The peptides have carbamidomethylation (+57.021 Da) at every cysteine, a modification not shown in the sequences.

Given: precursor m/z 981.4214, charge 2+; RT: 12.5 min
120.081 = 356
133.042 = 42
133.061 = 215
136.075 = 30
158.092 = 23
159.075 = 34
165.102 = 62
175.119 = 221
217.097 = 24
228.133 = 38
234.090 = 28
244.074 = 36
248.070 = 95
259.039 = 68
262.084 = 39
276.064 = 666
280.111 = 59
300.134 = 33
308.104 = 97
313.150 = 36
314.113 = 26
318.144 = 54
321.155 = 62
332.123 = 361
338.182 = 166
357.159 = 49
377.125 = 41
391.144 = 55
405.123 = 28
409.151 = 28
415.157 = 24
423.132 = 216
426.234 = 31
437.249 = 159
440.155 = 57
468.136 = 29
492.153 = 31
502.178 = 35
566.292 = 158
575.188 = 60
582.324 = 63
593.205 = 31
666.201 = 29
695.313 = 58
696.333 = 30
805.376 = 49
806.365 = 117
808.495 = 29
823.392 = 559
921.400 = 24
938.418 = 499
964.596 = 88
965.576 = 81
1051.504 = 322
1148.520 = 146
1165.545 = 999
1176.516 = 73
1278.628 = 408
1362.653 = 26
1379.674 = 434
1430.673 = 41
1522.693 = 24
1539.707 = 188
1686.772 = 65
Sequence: DCFCTINLDQEEVYR
ID confidence: confident, 99%
Molecular formula: C82H124N22O30S2; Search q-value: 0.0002; Residues the ladder does not order: D1-C2, Q10-E11
Peaks accounted for: 175.119 [y1] | 338.182 [y2] | 437.249 [y3] | 566.292 [y4] | 823.392 [y6] | 938.418 [y7] | 1051.504 [y8] | 1165.545 [y9] | 1278.628 [y10] | 1379.674 [y11] | 1539.707 [y12] | 1686.772 [y13] | 276.064 [b2] | 423.132 [b3] | 158.092 [y1-NH3] | 321.155 [y2-NH3] | 805.376 [y6-H2O] | 806.365 [y6-NH3] | 921.400 [y7-NH3] | 1148.520 [y9-NH3] | 1362.653 [y11-NH3] | 1522.693 [y12-NH3] | 405.123 [b3-H2O] | 666.201 [b5-H2O] | 248.070 [a2] | 228.133 [internal IN] | 234.090 [internal CT-CO] | 244.074 [internal CT-H2O] | 262.084 [internal CT] | 280.111 [internal CF-CO] | 308.104 [internal CF] | 391.144 [internal FCT-H2O] | 409.151 [internal FCT] | 468.136 [internal CFC] | 502.178 [internal DQEE] | 120.081 [immonium F] | 133.042 [immonium C(cam)] | 136.075 [immonium Y]

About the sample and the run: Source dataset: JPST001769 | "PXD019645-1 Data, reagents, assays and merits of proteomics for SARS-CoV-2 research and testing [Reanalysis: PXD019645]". Cleaved with trypsin. The instrument in this experiment was Orbitrap Fusion Lumos.